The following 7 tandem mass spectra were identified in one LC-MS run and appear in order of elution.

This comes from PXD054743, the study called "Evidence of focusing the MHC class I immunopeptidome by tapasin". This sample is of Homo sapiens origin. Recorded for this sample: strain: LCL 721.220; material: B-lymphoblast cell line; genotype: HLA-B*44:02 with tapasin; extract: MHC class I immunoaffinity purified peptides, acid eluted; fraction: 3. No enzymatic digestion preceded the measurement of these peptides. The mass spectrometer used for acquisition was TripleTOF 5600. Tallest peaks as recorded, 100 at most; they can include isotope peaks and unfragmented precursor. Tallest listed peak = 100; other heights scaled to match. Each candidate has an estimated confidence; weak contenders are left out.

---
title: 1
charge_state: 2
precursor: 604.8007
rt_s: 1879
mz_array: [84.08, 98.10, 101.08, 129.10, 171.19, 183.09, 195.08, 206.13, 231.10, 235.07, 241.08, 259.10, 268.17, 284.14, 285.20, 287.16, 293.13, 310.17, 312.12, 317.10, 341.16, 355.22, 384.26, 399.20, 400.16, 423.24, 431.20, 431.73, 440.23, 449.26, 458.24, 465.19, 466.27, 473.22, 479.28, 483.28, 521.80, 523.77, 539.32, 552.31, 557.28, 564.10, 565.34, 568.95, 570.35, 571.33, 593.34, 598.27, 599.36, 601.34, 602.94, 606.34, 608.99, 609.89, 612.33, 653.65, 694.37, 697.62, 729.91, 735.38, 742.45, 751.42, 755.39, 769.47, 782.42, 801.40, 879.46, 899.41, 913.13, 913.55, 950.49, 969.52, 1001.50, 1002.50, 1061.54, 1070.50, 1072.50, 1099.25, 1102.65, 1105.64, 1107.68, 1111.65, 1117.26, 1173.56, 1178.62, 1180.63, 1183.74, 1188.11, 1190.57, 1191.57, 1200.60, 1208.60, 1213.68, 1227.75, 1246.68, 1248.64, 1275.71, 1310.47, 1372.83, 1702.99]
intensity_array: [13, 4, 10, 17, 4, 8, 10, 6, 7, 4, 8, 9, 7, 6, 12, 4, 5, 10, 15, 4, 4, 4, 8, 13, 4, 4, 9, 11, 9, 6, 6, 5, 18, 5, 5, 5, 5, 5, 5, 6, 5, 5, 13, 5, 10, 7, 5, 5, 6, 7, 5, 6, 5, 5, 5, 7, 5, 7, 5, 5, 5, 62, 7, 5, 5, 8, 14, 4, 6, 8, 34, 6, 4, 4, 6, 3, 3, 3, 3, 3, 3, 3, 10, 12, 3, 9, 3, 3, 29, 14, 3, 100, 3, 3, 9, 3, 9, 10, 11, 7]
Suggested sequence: EEAQWVRKY (prob. 0.90)
Assigned peaks:
ion	m/z
y2 +KY	310.17
y3 +R	466.27
y4 +V	565.34
y5 +W	751.42
y6^2 +Q	440.23
y6-NH3^2	431.73
y8-H2O	1061.54
b2-H2O	241.08
a2	231.10
p	1208.60
K-NH3 immonium	84.08

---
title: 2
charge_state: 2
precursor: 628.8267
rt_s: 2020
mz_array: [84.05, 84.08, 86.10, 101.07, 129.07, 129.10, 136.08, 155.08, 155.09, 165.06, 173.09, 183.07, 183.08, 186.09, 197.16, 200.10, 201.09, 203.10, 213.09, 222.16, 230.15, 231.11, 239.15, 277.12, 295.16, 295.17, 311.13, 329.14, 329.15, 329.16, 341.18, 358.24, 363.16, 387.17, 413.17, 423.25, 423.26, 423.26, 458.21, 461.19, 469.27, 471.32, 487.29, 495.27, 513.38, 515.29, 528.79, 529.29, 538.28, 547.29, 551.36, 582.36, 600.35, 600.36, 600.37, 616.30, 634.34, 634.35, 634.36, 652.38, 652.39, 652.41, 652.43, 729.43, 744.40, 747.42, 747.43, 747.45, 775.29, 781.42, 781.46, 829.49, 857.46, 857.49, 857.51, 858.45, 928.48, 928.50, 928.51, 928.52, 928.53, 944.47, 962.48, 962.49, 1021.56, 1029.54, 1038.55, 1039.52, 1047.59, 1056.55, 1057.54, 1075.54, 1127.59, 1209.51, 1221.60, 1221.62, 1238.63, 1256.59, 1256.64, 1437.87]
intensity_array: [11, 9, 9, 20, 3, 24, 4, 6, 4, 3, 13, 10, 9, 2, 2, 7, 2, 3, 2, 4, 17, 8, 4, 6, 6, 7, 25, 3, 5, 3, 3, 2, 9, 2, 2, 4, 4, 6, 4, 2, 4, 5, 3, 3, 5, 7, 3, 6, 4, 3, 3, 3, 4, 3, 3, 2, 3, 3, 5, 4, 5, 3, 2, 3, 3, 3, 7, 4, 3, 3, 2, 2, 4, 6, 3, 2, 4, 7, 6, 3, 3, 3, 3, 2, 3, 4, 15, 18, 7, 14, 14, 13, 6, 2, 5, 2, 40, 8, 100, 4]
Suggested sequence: EAQFETKKLY (prob. 0.99)
Assigned peaks:
ion	m/z
y2 +LY	295.17
y3 +K	423.26
y4 +K	551.36
y5 +T	652.41
y6 +E	781.46
y7 +F	928.51
y8 +Q	1056.55
y8^2	528.79
y9 +A	1127.59
b2 +EA	201.09
b3 +Q	329.15
b8	962.49
y8-H2O	1038.55
b2-H2O	183.07
b3-H2O	311.13
b4-H2O	458.21
b8-H2O	944.47
b9-H2O^2	529.29
a2	173.09
ETKK internal	487.29
L/I immonium	86.10
Y immonium	136.08

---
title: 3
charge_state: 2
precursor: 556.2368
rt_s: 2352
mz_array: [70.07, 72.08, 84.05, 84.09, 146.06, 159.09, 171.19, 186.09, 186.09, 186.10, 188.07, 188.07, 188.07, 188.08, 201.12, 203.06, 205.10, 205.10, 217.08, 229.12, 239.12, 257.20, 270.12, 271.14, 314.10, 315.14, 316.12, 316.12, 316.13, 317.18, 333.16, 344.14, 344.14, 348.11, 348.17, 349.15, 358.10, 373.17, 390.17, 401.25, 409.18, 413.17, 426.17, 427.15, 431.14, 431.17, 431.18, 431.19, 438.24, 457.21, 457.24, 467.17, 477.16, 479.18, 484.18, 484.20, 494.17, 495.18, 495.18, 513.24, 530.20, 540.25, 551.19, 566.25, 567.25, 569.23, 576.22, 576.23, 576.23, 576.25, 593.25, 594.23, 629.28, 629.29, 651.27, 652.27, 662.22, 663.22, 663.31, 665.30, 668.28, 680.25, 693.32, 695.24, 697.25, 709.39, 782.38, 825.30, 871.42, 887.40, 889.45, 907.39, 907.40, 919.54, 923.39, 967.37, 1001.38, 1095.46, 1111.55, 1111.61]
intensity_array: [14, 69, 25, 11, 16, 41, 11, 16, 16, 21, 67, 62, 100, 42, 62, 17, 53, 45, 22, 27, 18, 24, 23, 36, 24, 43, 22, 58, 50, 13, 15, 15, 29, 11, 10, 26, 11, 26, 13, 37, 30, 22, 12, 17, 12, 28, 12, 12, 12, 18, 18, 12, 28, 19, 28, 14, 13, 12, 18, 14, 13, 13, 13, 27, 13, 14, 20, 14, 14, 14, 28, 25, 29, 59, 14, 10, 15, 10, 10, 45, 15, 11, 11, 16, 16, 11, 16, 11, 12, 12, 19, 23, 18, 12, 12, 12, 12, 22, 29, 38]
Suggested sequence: VEDSYGQQW (prob. 0.99)
Assigned peaks:
ion	m/z
y1 +W	205.10
y2 +Q	333.16
b2 +VE	229.12
b3 +D	344.14
b4 +S	431.18
b5 +Y	594.23
b6 +G	651.27
b8 +QQ	907.39
y2-NH3	316.13
b4-H2O	413.17
b5-H2O	576.23
a2	201.12
a5	566.25
W immonium	159.09
a5 isotope	567.25

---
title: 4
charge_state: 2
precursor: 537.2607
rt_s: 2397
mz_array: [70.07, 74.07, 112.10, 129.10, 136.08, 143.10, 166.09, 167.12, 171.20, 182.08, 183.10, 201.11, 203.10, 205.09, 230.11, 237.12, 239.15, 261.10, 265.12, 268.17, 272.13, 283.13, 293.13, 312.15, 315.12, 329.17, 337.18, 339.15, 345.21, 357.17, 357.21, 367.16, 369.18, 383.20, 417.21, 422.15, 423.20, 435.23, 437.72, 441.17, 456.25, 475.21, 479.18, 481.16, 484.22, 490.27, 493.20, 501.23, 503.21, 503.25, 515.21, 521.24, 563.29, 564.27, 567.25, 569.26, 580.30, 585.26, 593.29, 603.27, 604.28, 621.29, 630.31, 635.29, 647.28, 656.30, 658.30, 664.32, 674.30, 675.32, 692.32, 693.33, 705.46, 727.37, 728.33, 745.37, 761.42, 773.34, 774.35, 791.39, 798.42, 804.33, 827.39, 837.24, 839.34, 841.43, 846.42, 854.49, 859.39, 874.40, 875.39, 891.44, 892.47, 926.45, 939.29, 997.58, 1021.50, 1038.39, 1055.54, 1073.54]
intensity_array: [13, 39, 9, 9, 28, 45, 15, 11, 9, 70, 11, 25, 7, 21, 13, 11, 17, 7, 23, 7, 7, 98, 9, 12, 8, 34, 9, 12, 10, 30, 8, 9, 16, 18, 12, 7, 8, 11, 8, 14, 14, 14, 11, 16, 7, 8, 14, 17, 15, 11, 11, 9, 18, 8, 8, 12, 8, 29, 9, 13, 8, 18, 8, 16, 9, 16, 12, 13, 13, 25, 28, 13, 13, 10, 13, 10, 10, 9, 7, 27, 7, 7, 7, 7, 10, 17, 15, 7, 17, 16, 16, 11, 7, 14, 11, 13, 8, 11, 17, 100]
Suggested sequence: QEVYTAVTY (prob. 0.98)
Assigned peaks:
ion	m/z
y1 +Y	182.08
y2 +T	283.13
b3 +QEV	357.17
b5 +YT	621.29
b6 +A	692.32
b7 +V	791.39
y2-H2O	265.12
b4-NH3	503.21
b5-H2O	603.27
b6-H2O	674.30
a2	230.11
Y immonium	136.08

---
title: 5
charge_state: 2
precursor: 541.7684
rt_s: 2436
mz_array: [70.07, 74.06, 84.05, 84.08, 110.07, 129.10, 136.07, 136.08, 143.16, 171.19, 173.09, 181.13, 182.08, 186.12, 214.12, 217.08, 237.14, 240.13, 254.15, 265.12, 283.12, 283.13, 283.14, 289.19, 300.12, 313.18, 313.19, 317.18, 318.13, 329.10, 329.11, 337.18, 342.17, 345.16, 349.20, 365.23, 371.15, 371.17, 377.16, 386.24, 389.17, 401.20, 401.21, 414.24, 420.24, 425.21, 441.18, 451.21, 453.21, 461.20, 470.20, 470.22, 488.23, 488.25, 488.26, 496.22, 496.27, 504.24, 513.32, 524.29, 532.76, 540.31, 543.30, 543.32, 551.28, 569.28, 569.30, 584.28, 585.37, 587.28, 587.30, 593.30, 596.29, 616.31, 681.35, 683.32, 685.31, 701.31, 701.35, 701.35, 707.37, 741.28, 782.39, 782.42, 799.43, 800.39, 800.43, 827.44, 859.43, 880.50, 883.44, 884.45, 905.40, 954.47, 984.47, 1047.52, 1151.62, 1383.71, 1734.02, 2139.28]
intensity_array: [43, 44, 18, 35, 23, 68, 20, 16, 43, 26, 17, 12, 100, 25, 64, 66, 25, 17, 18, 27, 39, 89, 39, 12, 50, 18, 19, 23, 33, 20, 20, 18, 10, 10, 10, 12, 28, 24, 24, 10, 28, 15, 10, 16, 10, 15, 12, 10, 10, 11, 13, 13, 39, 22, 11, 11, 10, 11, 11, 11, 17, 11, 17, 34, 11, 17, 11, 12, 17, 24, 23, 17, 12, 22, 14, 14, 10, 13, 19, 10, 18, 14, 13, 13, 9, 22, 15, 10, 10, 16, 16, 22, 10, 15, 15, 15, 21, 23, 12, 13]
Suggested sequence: SETAVVNVTY (prob. 0.99)
Assigned peaks:
ion	m/z
y1 +Y	182.08
y2 +T	283.13
b2 +SE	217.08
b3 +T	318.13
b4 +A	389.17
b5 +V	488.23
b6 +V	587.30
b7 +N	701.35
y2-H2O	265.12
b3-H2O	300.12
b4-H2O	371.15
b5-H2O	470.22
b6-H2O	569.28
b8-H2O	782.39
b9-H2O	883.44
b9-NH3	884.45
p-H2O^2	532.76
VNVT internal	414.24
Y immonium	136.07

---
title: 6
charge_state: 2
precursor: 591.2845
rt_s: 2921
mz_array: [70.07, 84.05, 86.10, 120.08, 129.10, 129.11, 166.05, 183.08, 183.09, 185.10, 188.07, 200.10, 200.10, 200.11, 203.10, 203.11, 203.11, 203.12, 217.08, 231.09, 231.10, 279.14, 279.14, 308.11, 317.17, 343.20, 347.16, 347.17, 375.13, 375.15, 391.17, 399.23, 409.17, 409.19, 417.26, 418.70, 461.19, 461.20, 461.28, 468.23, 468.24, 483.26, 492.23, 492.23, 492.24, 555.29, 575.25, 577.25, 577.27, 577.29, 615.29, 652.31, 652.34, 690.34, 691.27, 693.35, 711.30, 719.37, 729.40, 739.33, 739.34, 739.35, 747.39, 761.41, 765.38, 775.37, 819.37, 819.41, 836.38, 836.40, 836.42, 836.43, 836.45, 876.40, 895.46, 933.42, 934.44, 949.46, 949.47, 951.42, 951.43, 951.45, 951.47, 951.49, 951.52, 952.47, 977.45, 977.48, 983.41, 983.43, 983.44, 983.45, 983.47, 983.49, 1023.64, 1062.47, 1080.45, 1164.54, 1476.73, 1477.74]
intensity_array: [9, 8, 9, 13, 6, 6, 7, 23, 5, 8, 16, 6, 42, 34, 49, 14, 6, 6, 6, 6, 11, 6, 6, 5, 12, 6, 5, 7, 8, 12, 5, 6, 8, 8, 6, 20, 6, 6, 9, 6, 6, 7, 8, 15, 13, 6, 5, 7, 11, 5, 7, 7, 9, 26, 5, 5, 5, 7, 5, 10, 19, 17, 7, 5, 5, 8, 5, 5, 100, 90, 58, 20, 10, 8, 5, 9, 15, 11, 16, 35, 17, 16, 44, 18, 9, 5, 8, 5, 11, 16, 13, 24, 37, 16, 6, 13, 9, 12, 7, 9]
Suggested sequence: TENFLRDTW (prob. 0.90)
Assigned peaks:
ion	m/z
y4	577.27
y5 +L	690.34
y7 +NF	951.47
b2 +TE	231.10
b7	876.40
b8 +T	977.45
y6-H2O	819.41
y7-NH3	934.44
y8-H2O	1062.47
a2	203.10
F immonium	120.08
y7 isotope	952.47

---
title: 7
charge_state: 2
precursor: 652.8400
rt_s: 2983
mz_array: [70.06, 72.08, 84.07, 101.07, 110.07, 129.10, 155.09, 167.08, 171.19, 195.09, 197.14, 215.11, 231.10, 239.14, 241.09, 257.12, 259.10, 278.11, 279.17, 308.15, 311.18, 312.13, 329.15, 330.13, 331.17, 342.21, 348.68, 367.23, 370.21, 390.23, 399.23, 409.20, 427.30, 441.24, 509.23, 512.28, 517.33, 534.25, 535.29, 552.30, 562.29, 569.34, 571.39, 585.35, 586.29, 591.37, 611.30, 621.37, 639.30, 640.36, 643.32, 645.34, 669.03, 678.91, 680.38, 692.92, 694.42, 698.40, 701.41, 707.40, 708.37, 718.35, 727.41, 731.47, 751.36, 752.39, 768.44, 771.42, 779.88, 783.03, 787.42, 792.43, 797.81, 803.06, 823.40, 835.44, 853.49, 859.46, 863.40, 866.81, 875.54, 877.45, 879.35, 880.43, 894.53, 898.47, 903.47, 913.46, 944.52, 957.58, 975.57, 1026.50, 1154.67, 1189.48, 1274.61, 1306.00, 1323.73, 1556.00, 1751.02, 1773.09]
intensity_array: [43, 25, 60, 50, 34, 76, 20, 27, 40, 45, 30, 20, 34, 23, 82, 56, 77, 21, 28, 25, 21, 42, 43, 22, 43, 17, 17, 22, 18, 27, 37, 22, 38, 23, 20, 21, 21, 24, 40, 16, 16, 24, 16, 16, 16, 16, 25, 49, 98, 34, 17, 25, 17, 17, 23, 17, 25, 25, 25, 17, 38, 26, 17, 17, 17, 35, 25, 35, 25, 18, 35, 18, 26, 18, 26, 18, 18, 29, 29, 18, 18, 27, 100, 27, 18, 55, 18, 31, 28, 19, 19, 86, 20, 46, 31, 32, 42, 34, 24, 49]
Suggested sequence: EEAQKAIQQLF (prob. 0.90)
Assigned peaks:
ion	m/z
y2 +LF	279.17
y4 +QQ	535.29
y8	975.57
b2 +EE	259.10
b3 +A	330.13
b5 +QK	586.29
b8 +AIQ	898.47
b3-H2O	312.13
b6-H2O	639.30
b7-H2O	752.39
a2	231.10
Q immonium	101.07